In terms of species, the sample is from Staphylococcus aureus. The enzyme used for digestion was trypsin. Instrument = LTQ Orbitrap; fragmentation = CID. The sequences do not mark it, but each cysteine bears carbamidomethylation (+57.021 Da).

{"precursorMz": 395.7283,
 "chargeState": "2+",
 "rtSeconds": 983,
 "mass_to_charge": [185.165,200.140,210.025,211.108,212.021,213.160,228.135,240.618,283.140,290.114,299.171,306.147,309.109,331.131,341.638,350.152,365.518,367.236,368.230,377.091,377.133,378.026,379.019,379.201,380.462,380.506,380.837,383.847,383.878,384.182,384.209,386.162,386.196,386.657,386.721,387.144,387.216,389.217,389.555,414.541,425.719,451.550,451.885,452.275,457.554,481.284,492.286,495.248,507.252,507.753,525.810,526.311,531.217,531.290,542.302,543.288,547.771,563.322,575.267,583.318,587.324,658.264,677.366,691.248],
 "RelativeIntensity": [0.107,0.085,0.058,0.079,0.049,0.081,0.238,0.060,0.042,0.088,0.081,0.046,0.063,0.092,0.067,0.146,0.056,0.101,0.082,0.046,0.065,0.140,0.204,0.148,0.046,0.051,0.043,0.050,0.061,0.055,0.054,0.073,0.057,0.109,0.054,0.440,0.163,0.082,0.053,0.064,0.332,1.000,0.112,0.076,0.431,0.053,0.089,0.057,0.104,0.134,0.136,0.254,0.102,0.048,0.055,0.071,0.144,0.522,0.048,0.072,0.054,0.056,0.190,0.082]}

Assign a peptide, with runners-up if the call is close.
INAIMTK, 0.98

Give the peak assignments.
{"a2": 200.140, "b2-17": 211.108, "b2": 228.135, "b3": 299.171, "y3": 379.201, "p-18^2": 386.721, "p-17^2": 387.216, "y4": 492.286, "y5": 563.322, "y6": 677.366}

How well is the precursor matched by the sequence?
The theoretical m/z is 395.7282, which gives an error of +0.2 ppm.